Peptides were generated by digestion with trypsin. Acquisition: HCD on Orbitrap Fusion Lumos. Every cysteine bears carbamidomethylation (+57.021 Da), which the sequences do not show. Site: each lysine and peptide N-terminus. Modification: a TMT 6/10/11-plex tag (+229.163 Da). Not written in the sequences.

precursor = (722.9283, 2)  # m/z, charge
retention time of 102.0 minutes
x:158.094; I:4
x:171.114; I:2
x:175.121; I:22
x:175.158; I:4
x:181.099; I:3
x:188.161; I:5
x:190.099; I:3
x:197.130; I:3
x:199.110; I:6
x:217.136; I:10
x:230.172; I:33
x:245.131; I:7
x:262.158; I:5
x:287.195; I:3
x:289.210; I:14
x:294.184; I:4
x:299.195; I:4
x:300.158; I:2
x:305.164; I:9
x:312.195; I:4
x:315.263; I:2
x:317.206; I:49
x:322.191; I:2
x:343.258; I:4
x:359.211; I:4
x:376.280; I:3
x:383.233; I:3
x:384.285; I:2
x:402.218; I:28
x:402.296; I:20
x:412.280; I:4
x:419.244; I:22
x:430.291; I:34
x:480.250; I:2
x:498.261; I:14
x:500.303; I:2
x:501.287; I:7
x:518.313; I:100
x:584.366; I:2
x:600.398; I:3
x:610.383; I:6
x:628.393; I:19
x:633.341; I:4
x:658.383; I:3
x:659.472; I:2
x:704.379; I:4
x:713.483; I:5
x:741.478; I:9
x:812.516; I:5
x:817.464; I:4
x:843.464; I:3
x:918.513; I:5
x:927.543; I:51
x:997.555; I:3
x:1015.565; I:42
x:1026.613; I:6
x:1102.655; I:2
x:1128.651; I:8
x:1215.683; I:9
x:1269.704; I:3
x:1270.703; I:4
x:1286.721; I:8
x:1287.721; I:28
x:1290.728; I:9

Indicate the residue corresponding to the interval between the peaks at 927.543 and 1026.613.
Delta = 99.070; match: valine (V) (residue mass 99.068).

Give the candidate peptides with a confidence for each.
1) SLPTIADVPFR 99%

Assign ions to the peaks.
- y4, 518.31
- b7, 927.54
- b1, 317.21
- y9, 1015.57
- b2, 430.29
- tag ion, 230.17
- y3-NH3, 402.22
- y3, 419.24
- y1, 175.12
- a2, 402.30
- b4, 628.39
- PTIAD internal, 498.26
- a1, 289.21
- PF-CO internal, 217.14
- y2-NH3, 305.16
- b5, 741.48
- y10, 1128.65
- y4-NH3, 501.29
- PF internal, 245.13
- b8, 1026.61
- b4-H2O, 610.38
- PT internal, 199.11
- a5, 713.48
- b6, 812.52
- y8, 918.51
- y6, 704.38
- y7, 817.46
- LPT-H2O internal, 294.18
- LPT internal, 312.20
- b2-H2O, 412.28
- y1-NH3, 158.09
- y5, 633.34
- PT-H2O internal, 181.10
- PTIA internal, 383.23
- VP internal, 197.13
- y9-H2O, 997.56
- a4, 600.40
- PT-CO internal, 171.11
- IAD internal, 300.16
- y4-H2O, 500.30
- y2, 322.19

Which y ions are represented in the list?
y1, y2, y3, y4, y5, y6, y7, y8, y9 and y10.

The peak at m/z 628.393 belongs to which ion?
The m/z 628.393 peak is b4, meaning the first 4 residues (SLPT), charge 1+.

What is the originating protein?
4Fe-4S ferredoxin-type domain-containing protein (Dhaf_3083, B8G045), residues 447 to 457.